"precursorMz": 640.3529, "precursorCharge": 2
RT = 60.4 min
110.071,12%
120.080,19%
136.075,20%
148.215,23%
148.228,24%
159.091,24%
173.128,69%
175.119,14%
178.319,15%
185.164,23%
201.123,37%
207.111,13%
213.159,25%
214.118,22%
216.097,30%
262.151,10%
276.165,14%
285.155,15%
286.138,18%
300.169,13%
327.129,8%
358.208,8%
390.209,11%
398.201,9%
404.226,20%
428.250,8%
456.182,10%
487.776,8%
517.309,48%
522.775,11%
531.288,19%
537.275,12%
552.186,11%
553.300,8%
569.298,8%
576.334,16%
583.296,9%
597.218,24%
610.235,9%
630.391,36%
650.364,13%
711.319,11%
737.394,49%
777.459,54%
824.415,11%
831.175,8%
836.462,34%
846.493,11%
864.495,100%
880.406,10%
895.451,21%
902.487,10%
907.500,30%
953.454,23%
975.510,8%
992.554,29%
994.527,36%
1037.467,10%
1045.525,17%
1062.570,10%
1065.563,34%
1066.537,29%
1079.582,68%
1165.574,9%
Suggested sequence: SLSQSFILQTR, 0.99
Modified residues: none
Elemental formula: C56H94N16O18
Calculated monoisotopic mass: 1278.6932 Da
Error: -1.5 ppm
Matched intensity: 42%
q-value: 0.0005
Measured neutral mass: 1278.691 Da
Residues the ladder does not order: S1-L2
Peak identities: immonium F = 120.080 | a2 = 173.128 | y1 = 175.119 | b2 = 201.123 | int(SQ) = 216.097 | y2 = 276.165 | b4-H2O = 398.201 | y3 = 404.226 | y8-H2O++ = 487.776 | y4 = 517.309 | y9-H2O++ = 531.288 | y5 = 630.391 | y6 = 777.459 | y7 = 864.495 | y8 = 992.554 | y9 = 1079.582

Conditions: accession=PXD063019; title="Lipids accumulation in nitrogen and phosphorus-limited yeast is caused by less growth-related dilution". Species in the dataset: Yarrowia lipolytica and Rhodotorula toruloides. Experimental condition: strain: IFO0880; material: cells; method: label-free data-dependent acquisition, Orbitrap Fusion Lumos. Digested with trypsin. Fragmentation | HCD.